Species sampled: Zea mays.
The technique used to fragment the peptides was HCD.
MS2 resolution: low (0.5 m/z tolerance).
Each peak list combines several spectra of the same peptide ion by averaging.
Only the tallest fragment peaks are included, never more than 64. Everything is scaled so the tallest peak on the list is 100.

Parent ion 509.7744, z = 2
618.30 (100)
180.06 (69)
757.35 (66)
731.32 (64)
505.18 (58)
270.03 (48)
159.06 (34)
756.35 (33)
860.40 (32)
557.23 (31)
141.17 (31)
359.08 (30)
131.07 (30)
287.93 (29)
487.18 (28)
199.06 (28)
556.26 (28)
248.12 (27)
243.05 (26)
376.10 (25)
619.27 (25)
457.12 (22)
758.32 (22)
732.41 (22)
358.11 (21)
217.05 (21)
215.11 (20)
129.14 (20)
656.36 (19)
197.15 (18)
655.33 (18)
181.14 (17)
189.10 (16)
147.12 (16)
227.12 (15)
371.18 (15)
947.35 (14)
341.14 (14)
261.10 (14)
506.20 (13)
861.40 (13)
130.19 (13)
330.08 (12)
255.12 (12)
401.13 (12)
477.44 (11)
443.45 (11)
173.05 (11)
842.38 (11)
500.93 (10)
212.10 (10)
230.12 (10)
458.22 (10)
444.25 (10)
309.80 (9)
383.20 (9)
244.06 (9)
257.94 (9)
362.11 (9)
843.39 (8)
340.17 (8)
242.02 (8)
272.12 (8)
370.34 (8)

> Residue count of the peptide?
The peptide has 9 residues.

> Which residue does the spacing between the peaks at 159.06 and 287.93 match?
Gap 128.87: glutamate (E), residue mass 129.04.

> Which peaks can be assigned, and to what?
147.12 is y1 +K; 248.12 is y2 +T; 376.10 is y3 +Q; 505.18 is y4 +E; 618.30 is y5 +L; 309.80 is y5(2+); 731.32 is y6 +L; 860.40 is y7 +E; 947.35 is y8 +S; 159.06 is b2 +AS; 287.93 is b3 +E; 401.13 is b4 +L; 230.12 is y2-18; 358.11 is y3-18; 359.08 is y3-17; 487.18 is y4-18; 842.38 is y7-18; 270.03 is b3-18; 383.20 is b4-18; 131.07 is a2; 500.93 is prec-18(2+); 506.20 is y4 13C; 619.27 is y5 13C; 732.41 is y6 13C; 861.40 is y7 13C

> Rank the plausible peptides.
{"ASELLEQTK": 0.99}